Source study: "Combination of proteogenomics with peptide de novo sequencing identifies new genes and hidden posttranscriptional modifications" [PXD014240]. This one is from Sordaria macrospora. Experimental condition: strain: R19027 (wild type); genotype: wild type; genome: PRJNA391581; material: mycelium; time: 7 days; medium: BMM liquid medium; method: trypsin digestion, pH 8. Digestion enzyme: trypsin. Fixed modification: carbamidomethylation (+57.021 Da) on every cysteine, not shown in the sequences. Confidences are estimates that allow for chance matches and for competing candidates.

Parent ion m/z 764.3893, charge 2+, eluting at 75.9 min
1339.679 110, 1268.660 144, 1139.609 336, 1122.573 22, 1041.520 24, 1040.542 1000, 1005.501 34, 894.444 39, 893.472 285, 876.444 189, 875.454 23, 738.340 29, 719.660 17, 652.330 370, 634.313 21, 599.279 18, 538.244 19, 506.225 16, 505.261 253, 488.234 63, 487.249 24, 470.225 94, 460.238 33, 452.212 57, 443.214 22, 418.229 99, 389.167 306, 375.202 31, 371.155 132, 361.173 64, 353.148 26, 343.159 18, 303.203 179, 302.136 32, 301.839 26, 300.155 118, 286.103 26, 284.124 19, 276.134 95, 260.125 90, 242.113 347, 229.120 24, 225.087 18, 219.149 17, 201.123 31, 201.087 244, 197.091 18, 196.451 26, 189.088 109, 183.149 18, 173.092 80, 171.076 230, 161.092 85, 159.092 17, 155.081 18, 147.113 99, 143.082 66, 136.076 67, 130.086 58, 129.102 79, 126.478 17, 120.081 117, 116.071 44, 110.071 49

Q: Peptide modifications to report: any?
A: None to report.

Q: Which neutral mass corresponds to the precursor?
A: 1526.764 Da. Working: subtract the proton mass 1.00728 from the m/z, then multiply by 2.

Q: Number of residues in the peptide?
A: The peptide has 14 residues.

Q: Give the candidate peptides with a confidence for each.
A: STAEVFQLFSDGVK (99%)

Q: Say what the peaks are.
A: 1040.542 is y9; 652.330 is y6; 242.113 is b3-H2O; 1139.609 is y10; 389.167 is b4; 893.472 is y8; 505.261 is y5; 201.087 is internal AE; 171.076 is b2-H2O; 876.444 is b8; 303.203 is y3; 1268.660 is y11; 371.155 is b4-H2O; 300.155 is internal AEV; 120.081 is Imm-F; 1339.679 is y12; 189.088 is b2; 418.229 is y4; 147.113 is y1; 276.134 is internal FQ; 470.225 is b5-H2O; 260.125 is b3; 161.092 is a2; 173.092 is internal TA; 129.102 is y1-H2O; 361.173 is a4; 488.234 is b5; 130.086 is y1-NH3; 1005.501 is b9-H2O; 460.238 is a5; 302.136 is internal TAE; 375.202 is internal VFQ; 201.123 is internal EV-CO; 229.120 is internal EV; 487.249 is y5-H2O; 875.454 is y8-H2O; 1122.573 is y10-NH3; 284.124 is internal TAE-H2O; 155.081 is internal TA-H2O

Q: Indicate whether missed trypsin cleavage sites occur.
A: There are none.